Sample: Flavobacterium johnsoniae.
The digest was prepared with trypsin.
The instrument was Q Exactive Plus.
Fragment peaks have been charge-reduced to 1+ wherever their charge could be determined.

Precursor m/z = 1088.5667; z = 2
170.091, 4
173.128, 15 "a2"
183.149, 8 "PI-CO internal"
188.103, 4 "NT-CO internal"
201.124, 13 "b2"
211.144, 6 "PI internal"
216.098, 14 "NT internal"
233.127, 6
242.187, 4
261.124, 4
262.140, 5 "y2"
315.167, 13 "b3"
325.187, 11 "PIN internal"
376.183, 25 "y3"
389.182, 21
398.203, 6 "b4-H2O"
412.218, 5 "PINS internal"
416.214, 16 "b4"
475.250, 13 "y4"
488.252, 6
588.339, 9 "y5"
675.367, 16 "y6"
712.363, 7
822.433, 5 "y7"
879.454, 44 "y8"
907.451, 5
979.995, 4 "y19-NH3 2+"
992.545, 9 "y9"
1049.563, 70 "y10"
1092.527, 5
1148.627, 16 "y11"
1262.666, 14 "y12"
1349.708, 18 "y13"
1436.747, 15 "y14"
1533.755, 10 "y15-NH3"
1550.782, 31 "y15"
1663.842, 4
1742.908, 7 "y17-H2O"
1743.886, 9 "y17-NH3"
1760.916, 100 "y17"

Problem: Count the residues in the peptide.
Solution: 21 residues in total.

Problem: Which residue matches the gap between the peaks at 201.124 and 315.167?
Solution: With a residue mass of 114.043, asparagine (N) matches the gap of 114.043.

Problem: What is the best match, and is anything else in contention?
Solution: SLNTPINSSNVGLGFSLVNDK [99%]

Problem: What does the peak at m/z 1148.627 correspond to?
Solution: The identity of the m/z 1148.627 peak is y11: the last 11 residues (VGLGFSLVNDK), charge 1+.

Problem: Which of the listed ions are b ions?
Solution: b2, b3 and b4.

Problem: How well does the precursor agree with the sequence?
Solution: Against the calculated m/z of 1088.5659, the error is +0.8 ppm.